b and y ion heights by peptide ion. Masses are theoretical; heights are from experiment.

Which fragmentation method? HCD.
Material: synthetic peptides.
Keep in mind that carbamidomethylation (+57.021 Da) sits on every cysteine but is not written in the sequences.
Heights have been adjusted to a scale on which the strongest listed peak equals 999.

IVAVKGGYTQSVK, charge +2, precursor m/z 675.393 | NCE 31
147.113 260 y(1)
213.160 480 b(2)
246.181 90 y(2)
284.197 879 b(3)
333.213 80 y(3)
383.265 150 b(4)
461.272 40 y(4)
484.264 400 y(9)^2
533.798 90 y(10)^2
562.320 50 y(5)
568.382 40 b(6)
569.317 539 y(11)^2
618.851 190 y(12)^2
782.404 160 y(7)
839.426 999 y(8)
967.521 729 y(9)
1066.589 130 y(10)
1104.605 50 b(11)
1137.626 340 y(11)

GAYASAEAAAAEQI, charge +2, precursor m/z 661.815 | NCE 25
129.066 150 b(2)
132.102 380 y(1)
260.160 999 y(2)
292.129 869 b(3)
363.166 440 b(4)
389.203 270 y(3)
450.198 330 b(5)
460.240 260 y(4)
521.235 180 b(6)
531.277 420 y(5)
602.314 320 y(6)
650.278 290 b(7)
673.352 210 y(7)
721.315 390 b(8)
802.394 170 y(8)
863.389 559 b(10)
934.427 470 b(11)
1063.469 200 b(12)
1191.528 140 b(13)

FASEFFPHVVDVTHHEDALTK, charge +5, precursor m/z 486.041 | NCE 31
147.113 519 y(1)
219.113 599 b(2)
248.160 719 y(2)
306.145 40 b(3)
361.245 90 y(3)
407.209 470 y(7)^2
432.282 320 y(4)
435.187 190 b(4)
475.738 340 y(8)^2
526.262 290 y(9)^2
534.274 999 y(14)^3
547.309 140 y(5)
566.625 939 y(15)^3
575.796 360 y(10)^2
633.310 190 y(11)^2
676.351 290 y(6)
682.844 609 y(12)^2
732.378 649 y(13)^2
800.908 320 y(14)^2
813.410 579 y(7)
849.434 629 y(15)^2
950.469 170 y(8)
1051.517 70 y(9)
1265.612 60 y(11)
1364.680 150 y(12)

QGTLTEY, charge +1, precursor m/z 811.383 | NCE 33
182.081 110 y(1)
186.087 480 b(2)
287.135 999 b(3)
311.124 40 y(2)
400.219 160 b(4)
412.171 110 y(3)
501.267 60 b(5)
630.309 150 b(6)